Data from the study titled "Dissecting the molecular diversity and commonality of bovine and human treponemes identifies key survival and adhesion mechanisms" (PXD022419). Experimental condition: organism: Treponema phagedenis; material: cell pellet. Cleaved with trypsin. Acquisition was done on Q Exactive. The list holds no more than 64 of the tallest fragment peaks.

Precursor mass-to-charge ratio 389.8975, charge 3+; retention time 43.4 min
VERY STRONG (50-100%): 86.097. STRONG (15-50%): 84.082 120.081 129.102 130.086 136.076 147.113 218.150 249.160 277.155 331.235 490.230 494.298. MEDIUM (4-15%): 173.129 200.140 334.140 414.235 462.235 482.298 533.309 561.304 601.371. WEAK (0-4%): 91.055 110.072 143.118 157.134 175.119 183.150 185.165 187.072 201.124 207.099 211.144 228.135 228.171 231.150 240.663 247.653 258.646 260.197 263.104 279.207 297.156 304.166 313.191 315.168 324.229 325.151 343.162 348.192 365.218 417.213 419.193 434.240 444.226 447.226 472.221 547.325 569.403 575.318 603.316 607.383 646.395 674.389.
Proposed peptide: VKADFIYLAK (confident)
Chemical formula: C57H90N12O14
Calculated mass: 1166.6699 Da
Explained intensity: 82%
Cleavages seen: 7 of 9
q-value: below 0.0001
Protein match: Antigen TyF1 (FUT82_14230, A0A0B7GSH7)
Location: 96-105
Order not shown by the fragments: V1-K2, A3-D4
Ions assigned:
147.113 → y1
218.150 → y2
331.235 → y3
494.298 → y4
247.653 → y4++
607.383 → y5
228.171 → b2
414.235 → b4
561.304 → b5
674.389 → b6
129.102 → y1-H2O
130.086 → y1-NH3
200.140 → y2-H2O
201.124 → y2-NH3
211.144 → b2-NH3
533.309 → a5
646.395 → a6
187.072 → int AD
249.160 → int IY-CO
263.104 → int DF
277.155 → int IY
315.168 → int KAD
334.140 → int ADF
348.192 → int YLA
447.226 → int ADFI
462.235 → int KADF
84.082 → immonium K-NH3
86.097 → immonium L/I
120.081 → immonium F
136.076 → immonium Y